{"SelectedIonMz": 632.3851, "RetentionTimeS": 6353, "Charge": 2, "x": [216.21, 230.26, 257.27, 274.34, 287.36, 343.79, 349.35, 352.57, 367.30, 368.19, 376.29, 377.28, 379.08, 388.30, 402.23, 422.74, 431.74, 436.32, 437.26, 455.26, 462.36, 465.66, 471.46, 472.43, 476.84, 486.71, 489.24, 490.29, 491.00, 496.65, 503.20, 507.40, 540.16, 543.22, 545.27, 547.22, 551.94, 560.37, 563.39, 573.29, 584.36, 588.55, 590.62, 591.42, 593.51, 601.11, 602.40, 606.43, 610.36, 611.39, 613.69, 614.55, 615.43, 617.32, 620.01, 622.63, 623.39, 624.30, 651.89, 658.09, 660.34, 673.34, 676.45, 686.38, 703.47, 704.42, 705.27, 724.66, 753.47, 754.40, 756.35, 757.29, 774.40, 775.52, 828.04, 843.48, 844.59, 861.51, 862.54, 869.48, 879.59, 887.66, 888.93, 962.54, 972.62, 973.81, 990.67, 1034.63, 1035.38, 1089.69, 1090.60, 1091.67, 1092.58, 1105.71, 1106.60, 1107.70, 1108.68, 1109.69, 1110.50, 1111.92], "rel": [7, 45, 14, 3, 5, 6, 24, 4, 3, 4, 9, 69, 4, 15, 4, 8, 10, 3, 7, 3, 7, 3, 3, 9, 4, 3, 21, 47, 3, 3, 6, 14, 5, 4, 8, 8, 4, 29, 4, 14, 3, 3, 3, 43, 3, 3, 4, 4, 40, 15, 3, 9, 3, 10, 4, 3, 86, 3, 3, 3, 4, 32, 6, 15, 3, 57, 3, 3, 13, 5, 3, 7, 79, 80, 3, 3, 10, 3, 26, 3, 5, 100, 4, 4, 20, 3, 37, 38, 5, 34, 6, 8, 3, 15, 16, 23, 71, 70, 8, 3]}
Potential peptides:
* (+229.16)-FLTLASQVR | 99%
PTMs: a TMT 6/10/11-plex tag on the N-terminus; Formula: C55[13C]4H99N14[15N]O15; Calculated mass: 1262.7550 Da; Mass error: +0.5 ppm; Bonds covered: 8 of 8; Measured neutral mass: 1262.756 Da
Peak labels: 257.27 [y2-NH3], 274.34 [y2], 349.35 [a1], 377.28 [b1], 402.23 [y3], 462.36 [a2], 472.43 [b2-H2O], 489.24 [y4], 490.29 [b2], 560.37 [y5], 563.39 [a3], 573.29 [b3-H2O], 591.42 [b3], 623.39 [prec-H2O++], 673.34 [y6], 686.38 [b4-H2O], 704.42 [b4], 705.27 [b4 isotope], 774.40 [y7], 775.52 [b5], 844.59 [b6-H2O], 862.54 [b6], 869.48 [y8-H2O], 887.66 [y8], 972.62 [b7-H2O], 973.81 [b7-H2O isotope], 990.67 [b7], 1089.69 [b8], 1090.60 [b8 isotope]

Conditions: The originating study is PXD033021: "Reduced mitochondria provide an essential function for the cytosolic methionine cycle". The sample material stems from Paratrimastix pyriformis. Sample details: material: cells; tmt channels: differential centrifugation subcellular fractions (LOPIT). The digest was prepared with trypsin. These are CID spectra acquired on Orbitrap Fusion. Low-resolution MS/MS; allow 0.5 m/z on fragment masses.